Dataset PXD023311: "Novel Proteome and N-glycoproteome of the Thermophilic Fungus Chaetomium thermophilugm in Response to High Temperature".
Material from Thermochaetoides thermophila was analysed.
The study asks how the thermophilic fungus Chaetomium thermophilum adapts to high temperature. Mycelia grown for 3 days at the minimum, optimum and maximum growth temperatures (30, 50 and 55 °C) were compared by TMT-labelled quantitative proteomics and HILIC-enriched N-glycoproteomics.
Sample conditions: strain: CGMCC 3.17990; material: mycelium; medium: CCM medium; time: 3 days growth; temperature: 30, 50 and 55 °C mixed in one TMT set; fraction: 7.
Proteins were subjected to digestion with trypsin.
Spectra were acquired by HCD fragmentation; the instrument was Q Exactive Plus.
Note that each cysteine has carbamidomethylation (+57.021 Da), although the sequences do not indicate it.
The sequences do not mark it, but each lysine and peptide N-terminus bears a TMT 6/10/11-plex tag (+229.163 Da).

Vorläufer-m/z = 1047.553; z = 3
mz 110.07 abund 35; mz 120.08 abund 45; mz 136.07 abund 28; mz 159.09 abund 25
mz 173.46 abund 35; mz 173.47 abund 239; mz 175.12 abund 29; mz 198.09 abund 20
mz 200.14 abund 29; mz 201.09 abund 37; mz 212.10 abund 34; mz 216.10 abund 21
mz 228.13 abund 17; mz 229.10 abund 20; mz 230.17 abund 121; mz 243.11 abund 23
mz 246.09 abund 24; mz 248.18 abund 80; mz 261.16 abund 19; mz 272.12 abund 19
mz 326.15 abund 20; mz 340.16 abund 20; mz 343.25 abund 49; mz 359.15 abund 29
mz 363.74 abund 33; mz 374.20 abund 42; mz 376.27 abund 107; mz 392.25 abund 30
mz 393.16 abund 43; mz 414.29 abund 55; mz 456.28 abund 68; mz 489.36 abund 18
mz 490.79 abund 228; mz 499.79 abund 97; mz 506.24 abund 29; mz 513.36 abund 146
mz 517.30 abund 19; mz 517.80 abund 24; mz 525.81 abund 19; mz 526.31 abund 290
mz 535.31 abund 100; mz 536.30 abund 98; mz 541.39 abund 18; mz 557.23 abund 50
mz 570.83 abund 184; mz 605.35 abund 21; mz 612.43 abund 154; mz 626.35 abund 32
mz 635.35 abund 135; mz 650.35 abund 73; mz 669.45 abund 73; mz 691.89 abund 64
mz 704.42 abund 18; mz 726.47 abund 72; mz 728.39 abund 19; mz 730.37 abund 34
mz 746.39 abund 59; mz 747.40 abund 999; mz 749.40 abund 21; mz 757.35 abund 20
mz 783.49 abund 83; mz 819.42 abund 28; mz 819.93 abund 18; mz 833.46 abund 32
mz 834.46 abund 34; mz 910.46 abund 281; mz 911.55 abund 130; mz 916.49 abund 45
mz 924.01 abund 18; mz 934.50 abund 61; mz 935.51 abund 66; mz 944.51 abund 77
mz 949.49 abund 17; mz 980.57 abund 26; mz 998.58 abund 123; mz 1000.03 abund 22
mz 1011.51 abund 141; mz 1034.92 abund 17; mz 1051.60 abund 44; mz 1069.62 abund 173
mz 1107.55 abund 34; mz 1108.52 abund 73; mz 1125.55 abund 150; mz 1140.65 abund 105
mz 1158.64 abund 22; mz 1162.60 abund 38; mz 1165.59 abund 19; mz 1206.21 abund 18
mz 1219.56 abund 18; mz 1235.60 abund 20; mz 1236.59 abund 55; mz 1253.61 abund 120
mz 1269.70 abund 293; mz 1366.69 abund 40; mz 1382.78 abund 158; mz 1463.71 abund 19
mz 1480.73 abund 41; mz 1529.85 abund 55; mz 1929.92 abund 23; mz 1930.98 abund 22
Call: IAVVGGGQSAAEIFMNLQNTYPNCK, 90%
Modified residues: only the fixed ones
Theoretical neutral mass: 3139.6200 Da
Bond coverage: 24 of 24
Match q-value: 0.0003
Protein: L-ornithine N(5)-monooxygenase [NAD(P)H] (CTHT_0021170, G0S8B7)
Protein's organism: Chaetomium thermophilum
Residues whose order the peaks leave open: none
Ions assigned: 747.40 -> y4, 1269.70 -> b12, 910.46 -> y5, 1069.62 -> b10, 1382.78 -> b13, 612.43 -> b4, 1125.55 -> y7, 513.36 -> b3, 1011.51 -> y6, 911.55 -> b8, 998.58 -> b9, 230.17 -> whole tag, 1253.61 -> y8, 376.27 -> y1, 1140.65 -> b11, 536.30 -> y2, 783.49 -> b7, 650.35 -> y3, 669.45 -> b5, 1108.52 -> y7-NH3, 726.47 -> b6, 1529.85 -> b14, 414.29 -> b2, 1236.59 -> y20²⁺, 343.25 -> b1, 120.08 -> Imm-F, 1051.60 -> b10-H2O, 393.16 -> internal FMN, 374.20 -> y4²⁺, 1480.73 -> y10, 1366.69 -> y9, 201.09 -> internal AE, 212.10 -> internal PN, 730.37 -> y4-NH3, 1107.55 -> y7-H2O, 359.15 -> internal SAAE, 506.24 -> internal IFMN, 200.14 -> internal NL-CO, 136.07 -> Imm-Y, 980.57 -> b9-H2O, 246.09 -> internal MN, 243.11 -> internal QN, 216.10 -> internal QS, 198.09 -> internal QS-H2O, 1235.60 -> y8-H2O, 261.16 -> internal IF, 272.12 -> internal AAE, 1463.71 -> y10-NH3, 228.13 -> internal NL